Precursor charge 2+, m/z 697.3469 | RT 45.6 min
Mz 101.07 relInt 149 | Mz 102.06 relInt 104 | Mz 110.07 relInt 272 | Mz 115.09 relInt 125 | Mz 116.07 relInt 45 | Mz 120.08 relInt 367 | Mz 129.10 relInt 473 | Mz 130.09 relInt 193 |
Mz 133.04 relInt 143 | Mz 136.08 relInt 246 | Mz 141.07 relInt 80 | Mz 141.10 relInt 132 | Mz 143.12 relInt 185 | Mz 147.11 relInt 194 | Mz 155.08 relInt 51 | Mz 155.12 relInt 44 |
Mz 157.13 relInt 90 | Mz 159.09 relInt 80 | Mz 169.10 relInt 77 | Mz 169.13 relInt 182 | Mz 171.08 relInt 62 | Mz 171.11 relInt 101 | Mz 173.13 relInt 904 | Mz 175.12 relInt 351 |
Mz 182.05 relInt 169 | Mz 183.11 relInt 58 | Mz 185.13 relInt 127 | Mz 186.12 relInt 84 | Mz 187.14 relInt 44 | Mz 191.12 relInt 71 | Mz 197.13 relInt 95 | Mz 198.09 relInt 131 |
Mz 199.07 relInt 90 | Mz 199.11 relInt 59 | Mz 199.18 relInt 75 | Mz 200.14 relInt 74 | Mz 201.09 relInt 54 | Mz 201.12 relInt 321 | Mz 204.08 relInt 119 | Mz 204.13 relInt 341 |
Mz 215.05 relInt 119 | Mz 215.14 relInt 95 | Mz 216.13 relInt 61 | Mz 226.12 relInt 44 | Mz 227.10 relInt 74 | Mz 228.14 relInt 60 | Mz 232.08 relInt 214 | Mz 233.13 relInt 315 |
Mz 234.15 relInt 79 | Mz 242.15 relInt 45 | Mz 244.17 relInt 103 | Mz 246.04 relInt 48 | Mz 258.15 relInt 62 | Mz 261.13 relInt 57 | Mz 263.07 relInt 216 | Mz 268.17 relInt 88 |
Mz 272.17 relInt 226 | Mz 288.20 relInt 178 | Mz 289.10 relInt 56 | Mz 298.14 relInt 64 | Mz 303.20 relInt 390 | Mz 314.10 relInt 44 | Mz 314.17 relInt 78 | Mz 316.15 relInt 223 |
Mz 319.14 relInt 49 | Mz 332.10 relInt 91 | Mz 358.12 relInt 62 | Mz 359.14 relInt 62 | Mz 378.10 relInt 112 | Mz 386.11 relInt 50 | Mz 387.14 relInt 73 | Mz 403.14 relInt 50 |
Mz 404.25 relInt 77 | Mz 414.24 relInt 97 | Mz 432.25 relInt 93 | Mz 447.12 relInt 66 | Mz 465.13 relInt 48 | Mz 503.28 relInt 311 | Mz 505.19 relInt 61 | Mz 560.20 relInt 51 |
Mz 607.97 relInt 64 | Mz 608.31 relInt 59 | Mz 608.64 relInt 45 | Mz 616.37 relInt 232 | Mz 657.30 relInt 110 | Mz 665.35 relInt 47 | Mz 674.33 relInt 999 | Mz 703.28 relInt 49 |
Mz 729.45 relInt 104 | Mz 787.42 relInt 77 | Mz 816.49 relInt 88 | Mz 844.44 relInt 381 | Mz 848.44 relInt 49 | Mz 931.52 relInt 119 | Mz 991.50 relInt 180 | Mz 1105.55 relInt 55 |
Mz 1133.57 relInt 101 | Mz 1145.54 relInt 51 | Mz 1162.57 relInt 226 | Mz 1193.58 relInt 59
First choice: SLDM(ox)DSIIAE(cam)VK (confidence 35%) or SLDM(ox)DSIIAEVK(cam) (confidence 5%)
Measured neutral mass: 1392.679 Da
Identified fragments (best match):
173.13,a2
129.10,y1-H2O
201.12,b2
503.28,y4
616.37,y5
316.15,b3
147.11,y1
130.09,y1-NH3
931.52,y8
378.10,internal DM(ox)D
729.45,y6
414.24,y3-H2O
432.25,y3
816.49,y7
298.14,b3-H2O
1193.58,y10
183.11,b2-H2O
560.20,b5-H2O
465.13,internal DM(ox)DS
665.35,precursor-CH4SO++

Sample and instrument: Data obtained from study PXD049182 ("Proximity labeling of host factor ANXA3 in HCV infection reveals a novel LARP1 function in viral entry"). Sample conditions: organism: Homo sapiens; hepatitis C virus; strain: Huh7.5; material: cell lysate streptavidin pull-down; extract: biotinylated proteins, streptavidin enrichment, in-gel trypsin digest. Peptides were generated by digestion with trypsin. Which instrument and fragmentation? Q Exactive and HCD.